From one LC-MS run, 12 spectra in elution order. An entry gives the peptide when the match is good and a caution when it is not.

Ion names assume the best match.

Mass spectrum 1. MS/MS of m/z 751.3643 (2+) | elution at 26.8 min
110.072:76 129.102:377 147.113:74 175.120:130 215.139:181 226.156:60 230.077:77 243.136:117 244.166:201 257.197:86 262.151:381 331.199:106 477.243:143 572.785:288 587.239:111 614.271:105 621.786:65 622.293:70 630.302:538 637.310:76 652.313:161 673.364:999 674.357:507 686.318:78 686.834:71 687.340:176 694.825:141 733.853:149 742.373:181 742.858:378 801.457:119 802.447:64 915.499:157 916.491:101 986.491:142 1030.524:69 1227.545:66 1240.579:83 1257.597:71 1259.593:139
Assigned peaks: y_1 (175.12), a_2 (215.14), int. KP (226.16), int. N[Deamidated]N (230.08), b_2 (243.14), y_2 (262.15), y_4 (477.24), y_10++ (572.79), b_5 (587.24), y_11-NH3++ (621.79), y_11-NH3++ iso1 (622.29), y_11++ (630.30), y_6 (673.36), y_12-NH3++ (686.32), y_12++ (694.83), p-NH3++ (742.86), y_7 (801.46), y_8 (915.50), y_9 (1030.52), b_11 (1240.58), y_11 (1259.59)
Leading candidate: LEN[Deamidated]NDNKPVTNSR
How sure: 0.90
Could also be: LENN[Deamidated]DNKPVTNSR [0.05]
Modifications: deamidation on N3 | Calculated monoisotopic mass: 1500.7168 Da | Precursor error: -1.9 ppm | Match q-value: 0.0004

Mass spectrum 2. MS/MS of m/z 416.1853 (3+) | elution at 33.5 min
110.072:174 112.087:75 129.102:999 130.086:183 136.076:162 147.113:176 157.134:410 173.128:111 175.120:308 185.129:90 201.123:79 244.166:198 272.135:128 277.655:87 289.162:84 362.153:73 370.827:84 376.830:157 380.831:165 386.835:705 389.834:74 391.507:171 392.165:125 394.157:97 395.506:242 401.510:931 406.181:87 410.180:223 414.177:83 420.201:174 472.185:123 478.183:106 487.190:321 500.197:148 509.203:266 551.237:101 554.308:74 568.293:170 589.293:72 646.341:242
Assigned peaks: Imm-R-NH3 (112.09), y_1 (175.12), y_2-NH3 (272.14), y_2 (289.16), y_6++ (394.16), p-H2O+++ (410.18), b_7++ (414.18), y_3 (420.20), y_8-H2O++ (500.20), y_8++ (509.20)
Leading candidate: TKTEISEMNR with a calcium ion in place of two protons (+37.947 Da) (unlocalised)
How sure: 0.90

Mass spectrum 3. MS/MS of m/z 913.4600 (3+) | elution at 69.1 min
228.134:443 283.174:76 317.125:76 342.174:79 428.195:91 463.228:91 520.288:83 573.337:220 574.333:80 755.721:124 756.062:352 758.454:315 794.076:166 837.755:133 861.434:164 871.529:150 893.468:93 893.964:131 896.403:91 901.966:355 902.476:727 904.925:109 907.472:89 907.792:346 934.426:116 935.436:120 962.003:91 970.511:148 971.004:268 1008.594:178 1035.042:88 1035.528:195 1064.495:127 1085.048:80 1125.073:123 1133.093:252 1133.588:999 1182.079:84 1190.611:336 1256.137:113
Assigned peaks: b_3 (228.13), y_5 (573.34), y_7 (758.45), y_23+++ (837.76), y_24+++ (861.43), y_8 (871.53), y_17-H2O++ (893.47), y_17-NH3++ (893.96), y_17++ (902.48), p-H2O+++ (907.47), p-NH3+++ (907.79), b_18++ (934.43), b_9 (935.44), y_18-H2O++ (962.00), y_18++ (971.00), y_9 (1008.59), y_19++ (1035.53), y_20++ (1085.05), y_21-NH3++ (1125.07), y_21++ (1133.59), y_22-NH3++ (1182.08), y_22++ (1190.61), y_23++ (1256.14)
Leading candidate: GVAMNPVEHPFGGGN[Deamidated]HQHIGKPSTIR
How sure: 0.75
Could also be: GVAMNPVEHPFGGGNHQ[Deamidated]HIGKPSTIR [0.15]

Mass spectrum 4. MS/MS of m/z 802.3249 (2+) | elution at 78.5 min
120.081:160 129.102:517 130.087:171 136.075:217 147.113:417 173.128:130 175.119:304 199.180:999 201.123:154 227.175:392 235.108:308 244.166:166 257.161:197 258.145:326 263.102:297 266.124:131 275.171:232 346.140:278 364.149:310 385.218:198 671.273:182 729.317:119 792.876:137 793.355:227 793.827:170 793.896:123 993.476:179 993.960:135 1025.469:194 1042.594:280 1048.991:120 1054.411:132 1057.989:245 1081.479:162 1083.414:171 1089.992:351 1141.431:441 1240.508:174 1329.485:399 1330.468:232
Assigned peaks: Imm-F (120.08), y_1-H2O (129.10), y_1-NH3 (130.09), y_1 (147.11), int. TV-CO (173.13), int. TV (201.12), a_2 (235.11), y_2-H2O (257.16), y_2-NH3 (258.15), b_2 (263.10), y_2 (275.17), b_3-H2O (346.14), b_3 (364.15), y_12++ (671.27), y_9 (1054.41), b_10 (1083.41), y_10 (1141.43), y_11 (1240.51), b_12 (1329.49)
Leading candidate: DFTVSAMHGDMDQK plus a sodium ion in place of a proton (+21.982 Da), site not determined
How sure: 0.90

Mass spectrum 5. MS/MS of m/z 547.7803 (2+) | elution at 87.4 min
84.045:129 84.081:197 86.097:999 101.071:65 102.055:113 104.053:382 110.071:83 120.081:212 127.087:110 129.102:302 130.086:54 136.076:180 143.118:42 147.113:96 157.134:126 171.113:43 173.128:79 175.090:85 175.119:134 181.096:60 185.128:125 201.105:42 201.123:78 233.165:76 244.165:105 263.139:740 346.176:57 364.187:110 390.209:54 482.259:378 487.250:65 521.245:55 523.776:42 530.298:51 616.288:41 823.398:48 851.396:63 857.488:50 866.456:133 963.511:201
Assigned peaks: Imm-K-NH3 (84.08), Imm-L/I (86.10), Imm-M (104.05), y_1-H2O (129.10), y_1-NH3 (130.09), y_1 (147.11), int. SL-CO (173.13), a_2 (201.11), int. SL (201.12), y_2 (244.17), y_9++ (482.26), a_8 (823.40), b_8 (851.40), y_8 (866.46), y_9 (963.51)
Leading candidate: MPSLEISAPK + a sodium ion in place of a proton (+21.982 Da) (site open)
How sure: 0.40

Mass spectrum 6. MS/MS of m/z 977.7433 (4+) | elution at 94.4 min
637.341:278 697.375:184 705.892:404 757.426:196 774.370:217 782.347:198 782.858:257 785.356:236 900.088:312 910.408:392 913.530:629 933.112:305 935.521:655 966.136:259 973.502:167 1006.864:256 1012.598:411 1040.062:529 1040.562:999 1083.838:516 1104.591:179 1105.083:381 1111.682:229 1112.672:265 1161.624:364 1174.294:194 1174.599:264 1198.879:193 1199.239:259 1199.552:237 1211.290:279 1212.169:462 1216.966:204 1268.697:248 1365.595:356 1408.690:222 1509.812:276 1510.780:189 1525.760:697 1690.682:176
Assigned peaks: b_13-NH3++ (785.36), b_22+++ (900.09), y_8 (913.53), b_23+++ (933.11), b_24+++ (966.14), p-NH3++++ (973.50), y_26+++ (1006.86), y_9 (1012.60), y_18++ (1040.56), y_19++ (1105.08), y_10 (1111.68), y_20++ (1161.62), y_30+++ (1174.29), y_21++ (1212.17), y_31+++ (1216.97), y_22++ (1268.70), y_26++ (1509.81)
Leading candidate: MQQENMKPQEQLTLEPYER[Deamidated]DHAVVVGVYRPPPK
How sure: 0.75

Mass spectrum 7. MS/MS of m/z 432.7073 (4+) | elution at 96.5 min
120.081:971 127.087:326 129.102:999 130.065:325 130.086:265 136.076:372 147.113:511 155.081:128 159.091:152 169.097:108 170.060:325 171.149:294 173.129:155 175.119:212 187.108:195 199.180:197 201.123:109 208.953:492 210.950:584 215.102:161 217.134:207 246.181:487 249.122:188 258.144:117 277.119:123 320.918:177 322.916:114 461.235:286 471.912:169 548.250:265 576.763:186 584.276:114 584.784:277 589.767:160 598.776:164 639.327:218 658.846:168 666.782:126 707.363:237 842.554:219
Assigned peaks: Imm-F (120.08), a_2 (127.09), y_1-H2O (129.10), y_1-NH3 (130.09), y_1 (147.11), b_2 (155.08), Imm-W (159.09), y_2-H2O (258.14), y_4 (461.24), b_9++ (548.25), b_10-H2O++ (589.77), b_10++ (598.78), y_11++ (666.78)
Leading candidate: GPIKFNVWDTAGQEK, carrying a calcium ion in place of two protons (+37.947 Da) at an undetermined site
How sure: 0.40

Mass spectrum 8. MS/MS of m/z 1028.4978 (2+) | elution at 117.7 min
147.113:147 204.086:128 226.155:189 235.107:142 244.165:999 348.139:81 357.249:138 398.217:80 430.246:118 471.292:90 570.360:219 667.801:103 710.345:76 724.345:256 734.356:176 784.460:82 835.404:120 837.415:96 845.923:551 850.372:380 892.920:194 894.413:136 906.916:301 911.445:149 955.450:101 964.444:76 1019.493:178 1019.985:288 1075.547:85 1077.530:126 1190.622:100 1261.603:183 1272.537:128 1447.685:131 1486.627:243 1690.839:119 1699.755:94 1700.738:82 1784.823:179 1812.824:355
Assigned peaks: y_1 (147.11), y_2-H2O (226.16), b_2 (235.11), y_2 (244.17), b_3-H2O (348.14), y_3 (357.25), int. PGFK (430.25), y_4 (471.29), y_5 (570.36), y_7 (784.46), y_16-NH3++ (837.42), y_16++ (845.92), b_16++ (850.37), b_17++ (906.92), y_17++ (911.45), b_18++ (955.45), p-H2O++ (1019.49), p-NH3++ (1019.99), y_10 (1075.55), y_12 (1261.60), b_12 (1272.54), b_14 (1486.63), y_16 (1690.84), a_17 (1784.82), b_17 (1812.82)
Leading candidate: FSMPGFKGEGPDVDVNLPK plus a sodium ion in place of a proton (+21.982 Da), site not determined
How sure: 0.90
Protein's organism: Homo sapiens

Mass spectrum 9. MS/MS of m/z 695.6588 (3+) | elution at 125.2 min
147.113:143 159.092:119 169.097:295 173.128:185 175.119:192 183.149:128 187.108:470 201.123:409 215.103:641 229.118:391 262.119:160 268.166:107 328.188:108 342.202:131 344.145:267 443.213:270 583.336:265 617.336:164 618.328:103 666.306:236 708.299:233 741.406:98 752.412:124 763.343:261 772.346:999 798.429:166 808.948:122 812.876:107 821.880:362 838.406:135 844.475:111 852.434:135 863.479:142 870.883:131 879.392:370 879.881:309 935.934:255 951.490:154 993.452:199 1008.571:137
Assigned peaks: y_1 (147.11), Imm-W (159.09), a_2 (187.11), int. DI-CO (201.12), b_2 (215.10), int. DI (229.12), b_3 (328.19), int. DID (344.15), b_4 (443.21), y_4 (583.34), y_11++ (666.31), y_13-H2O++ (763.34), y_13++ (772.35), y_14-H2O++ (812.88), y_14++ (821.88), y_7 (852.43), y_15-NH3++ (870.88), y_15++ (879.39), y_16++ (935.93), y_17++ (993.45)
Leading candidate: VDIDVPDVDVQGPDWHLK, carrying a calcium ion in place of two protons (+37.947 Da) at an undetermined site
How sure: 0.90
Protein's organism: Homo sapiens

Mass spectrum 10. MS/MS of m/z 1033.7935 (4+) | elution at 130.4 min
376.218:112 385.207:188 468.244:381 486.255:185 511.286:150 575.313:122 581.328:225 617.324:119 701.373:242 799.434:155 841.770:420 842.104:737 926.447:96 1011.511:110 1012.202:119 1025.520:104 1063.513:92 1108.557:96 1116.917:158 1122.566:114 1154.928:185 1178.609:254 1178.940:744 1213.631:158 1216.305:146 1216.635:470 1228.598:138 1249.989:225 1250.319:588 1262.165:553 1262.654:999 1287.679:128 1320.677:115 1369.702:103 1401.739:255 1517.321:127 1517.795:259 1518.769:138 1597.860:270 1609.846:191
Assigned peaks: y_3 (376.22), b_4 (385.21), b_5-H2O (468.24), b_5 (486.26), int. PAKDV (511.29), y_5 (575.31), b_6-H2O (581.33), y_12++ (701.37), y_14++ (799.43), y_23+++ (841.77), y_23+++ iso1 (842.10), y_9 (1063.51), y_20++ (1108.56), y_32+++ (1154.93), y_33+++ (1178.61), y_33+++ iso1 (1178.94), y_22++ (1213.63), y_34+++ (1216.31), y_34+++ iso1 (1216.64), y_35+++ (1249.99), y_35+++ iso1 (1250.32), y_23++ (1262.17), y_36+++ (1287.68), y_12 (1401.74), y_14 (1597.86), b_16 (1609.85)
Leading candidate: DGVLTLAN[Deamidated]NVTPAKDVPPLSETEATPVPIKDMEIAQTQK
How sure: 0.35
Could also be: DGVLTLANN[Deamidated]VTPAKDVPPLSETEATPVPIKDMEIAQTQK [0.25]; DGVLTLANNVTPAKDVPPLSETEATPVPIKDMEIAQTQK selected as M+1 [0.15]

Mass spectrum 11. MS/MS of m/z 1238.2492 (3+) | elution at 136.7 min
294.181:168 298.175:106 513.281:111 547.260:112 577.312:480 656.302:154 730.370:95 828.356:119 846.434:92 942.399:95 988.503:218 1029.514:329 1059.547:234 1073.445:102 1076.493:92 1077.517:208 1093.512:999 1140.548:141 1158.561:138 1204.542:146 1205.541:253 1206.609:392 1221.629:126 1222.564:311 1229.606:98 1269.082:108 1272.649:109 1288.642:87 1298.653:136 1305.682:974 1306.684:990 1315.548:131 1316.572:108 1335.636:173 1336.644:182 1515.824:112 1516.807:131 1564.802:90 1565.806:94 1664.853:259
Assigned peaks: y_2 (294.18), int. PIS (298.18), y_9++ (547.26), y_4 (577.31), int. PISGWN[Deamidated] (656.30), b_9 (988.50), y_9-CH4SO (1029.51), b_10 (1059.55), y_9-NH3 (1076.49), y_9 (1093.51), y_10-CH4SO (1158.56), y_21++ (1204.54), y_10-NH3 (1205.54), b_11 (1206.61), y_10 (1222.56), b_12-NH3 (1288.64), b_12 (1305.68), b_12 iso1 (1306.68), y_11 (1335.64), y_11 iso1 (1336.64), b_14 (1515.82)
Leading candidate: KIGYNPDTVAFVPISGWN[Deamidated]GDNMLEPSANM[Oxidation]PWFK
How sure: 0.70
Could also be: KIGYNPDTVAFVPISGWNGDN[Deamidated]MLEPSANM[Oxidation]PWFK [0.10]

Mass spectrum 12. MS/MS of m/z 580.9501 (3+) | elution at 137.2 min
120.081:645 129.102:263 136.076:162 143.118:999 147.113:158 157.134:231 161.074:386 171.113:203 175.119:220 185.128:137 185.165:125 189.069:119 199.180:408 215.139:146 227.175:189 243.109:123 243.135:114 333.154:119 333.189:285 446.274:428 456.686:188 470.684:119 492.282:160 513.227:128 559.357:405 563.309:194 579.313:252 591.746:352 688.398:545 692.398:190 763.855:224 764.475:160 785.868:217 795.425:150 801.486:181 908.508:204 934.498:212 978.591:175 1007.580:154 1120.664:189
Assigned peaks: a_2 (143.12), b_2 (171.11), y_1 (175.12), y_3 (333.19), y_4 (446.27), y_5 (559.36), y_6 (688.40), y_14++ (785.87), y_7 (801.49)
Leading candidate: GLGTDEDTLIEILASR and a calcium ion in place of two protons (+37.947 Da), position not fixed by the fragments
How sure: 0.40

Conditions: Species listed for the study: Homo sapiens and Mus musculus. Protein digestion was performed with trypsin. Instrument = Q Exactive.